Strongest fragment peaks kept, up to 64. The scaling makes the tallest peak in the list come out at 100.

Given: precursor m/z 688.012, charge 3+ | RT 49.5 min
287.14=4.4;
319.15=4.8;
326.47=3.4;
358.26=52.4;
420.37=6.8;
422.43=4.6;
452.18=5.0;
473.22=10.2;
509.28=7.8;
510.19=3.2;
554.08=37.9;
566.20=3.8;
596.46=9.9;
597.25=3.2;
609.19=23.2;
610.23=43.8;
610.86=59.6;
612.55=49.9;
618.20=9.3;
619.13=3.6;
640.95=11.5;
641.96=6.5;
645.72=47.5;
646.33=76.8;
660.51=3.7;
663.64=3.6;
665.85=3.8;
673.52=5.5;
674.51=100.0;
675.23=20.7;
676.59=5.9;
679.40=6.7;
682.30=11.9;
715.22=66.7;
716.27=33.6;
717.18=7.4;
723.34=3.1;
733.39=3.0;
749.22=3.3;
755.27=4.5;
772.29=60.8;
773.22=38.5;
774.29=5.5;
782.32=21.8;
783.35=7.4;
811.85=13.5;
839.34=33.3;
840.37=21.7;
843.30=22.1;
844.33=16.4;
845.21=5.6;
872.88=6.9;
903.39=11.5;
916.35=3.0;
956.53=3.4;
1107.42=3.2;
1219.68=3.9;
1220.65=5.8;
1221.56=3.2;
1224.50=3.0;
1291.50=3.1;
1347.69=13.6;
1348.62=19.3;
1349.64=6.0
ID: (tmt)-GPP(ox)GPMGPP(ox)GLAGPP(ox)GESGR
Chance of being right: 60%
Alternatives: something else, probability 40%
Measured neutral mass: 2061.014 Da
Labelled peaks: 319.15 y3 | 618.20 y6 | 715.22 y7 | 358.26 y7^2 | 772.29 y8 | 843.30 y9 | 956.53 y10 | 612.55 y13^2 | 640.95 y14^2 | 287.14 b1 | 782.32 b6 | 839.34 b7 | 1219.68 b11 | 610.23 b11^2 | 646.33 b12^2 | 1347.69 b13 | 674.51 b13^2 | 682.30 parent-H2O^3 | 619.13 y6+i | 716.27 y7+i | 773.22 y8+i | 840.37 b7+i

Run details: The sample was prepared from Homo sapiens. Cleaved with trypsin. The peptide ions were fragmented by CID; the mass spectrometer was Orbitrap Fusion. Fragment masses are of low resolution, good to about 0.5 m/z.